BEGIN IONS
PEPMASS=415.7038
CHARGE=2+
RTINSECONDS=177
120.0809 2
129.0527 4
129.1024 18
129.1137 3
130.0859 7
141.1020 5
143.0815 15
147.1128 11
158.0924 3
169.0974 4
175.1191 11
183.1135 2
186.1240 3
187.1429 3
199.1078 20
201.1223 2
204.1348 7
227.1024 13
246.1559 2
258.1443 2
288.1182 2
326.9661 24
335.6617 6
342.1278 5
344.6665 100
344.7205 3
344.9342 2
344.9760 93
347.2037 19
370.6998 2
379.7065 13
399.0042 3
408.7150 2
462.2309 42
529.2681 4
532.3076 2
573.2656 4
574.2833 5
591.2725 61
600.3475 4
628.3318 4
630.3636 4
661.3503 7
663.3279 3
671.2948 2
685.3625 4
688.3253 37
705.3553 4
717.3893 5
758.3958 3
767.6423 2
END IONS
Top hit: AAPEDTAR
Reliability: very strong
Modified residues: none | Elemental formula: C33H55N11O14 | Theoretical neutral mass: 829.3930 Da | Precursor mass error: +0.1 ppm | Explained intensity: 58% | Cleavages seen: 6 of 7 | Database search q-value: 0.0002 | Measured neutral mass: 829.393 Da | Residues whose order the peaks leave open: none
Fragment ions: {"129.11": "R immonium", "141.10": "internal-AP-CO", "143.08": "b2", "158.09": "y1-NH3", "169.10": "internal-AP", "175.12": "y1", "199.11": "internal-PE-CO", "227.10": "internal-PE", "246.16": "y2", "288.12": "internal-DTA", "335.66": "y6-H2O^2", "342.13": "internal-PED", "344.67": "y6^2", "347.20": "y3", "462.23": "y4", "573.27": "y5-H2O", "591.27": "y5", "671.29": "y6-NH3", "688.33": "y6"}

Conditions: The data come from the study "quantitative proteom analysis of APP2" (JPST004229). This one is from Arabidopsis thaliana. The study examines how Rubisco large subunit (RbcL) in Arabidopsis is processed at its N-terminus by chloroplast aminopeptidases (MetAP1C, AMPP2) and the acetyltransferase GNAT7. It asks how disrupting this pathway affects Rubisco assembly, stimulation and stability. This dataset is a quantitative proteome analysis related to AMPP2. Protease used: trypsin. MS instrument: Orbitrap Exploris 480 | fragmentation: HCD.